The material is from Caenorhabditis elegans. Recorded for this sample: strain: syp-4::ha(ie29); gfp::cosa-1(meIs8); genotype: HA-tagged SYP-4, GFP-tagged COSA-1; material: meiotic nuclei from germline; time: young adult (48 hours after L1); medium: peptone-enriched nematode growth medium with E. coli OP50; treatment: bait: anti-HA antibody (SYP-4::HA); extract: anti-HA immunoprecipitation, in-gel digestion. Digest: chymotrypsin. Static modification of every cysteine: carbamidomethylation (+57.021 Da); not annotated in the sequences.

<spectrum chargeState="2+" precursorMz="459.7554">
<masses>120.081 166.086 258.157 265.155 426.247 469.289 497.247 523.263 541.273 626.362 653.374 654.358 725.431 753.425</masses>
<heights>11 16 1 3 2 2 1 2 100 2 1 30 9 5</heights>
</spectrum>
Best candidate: RTPADIVF, probability 99%
Elemental formula: C42H67N11O12 | Monoisotopic mass: 917.4971 Da | Mass error: -0.9 ppm | Explained intensity: 97% | Bond coverage: 5 of 7 | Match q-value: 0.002 | From protein: DnaJ homolog subfamily B member 13 (dnj-13, Q20774) | Location: 223-230 | Measured neutral mass: 917.496 Da | Termini: one end was not made by the enzyme
Interpreted peaks: 120.081 [imm F]; 166.086 [y1]; 258.157 [b2]; 265.155 [y2]; 426.247 [b4]; 523.263 [b5-18]; 541.273 [b5]; 626.362 [a6]; 654.358 [b6]; 725.431 [a7]; 753.425 [b7]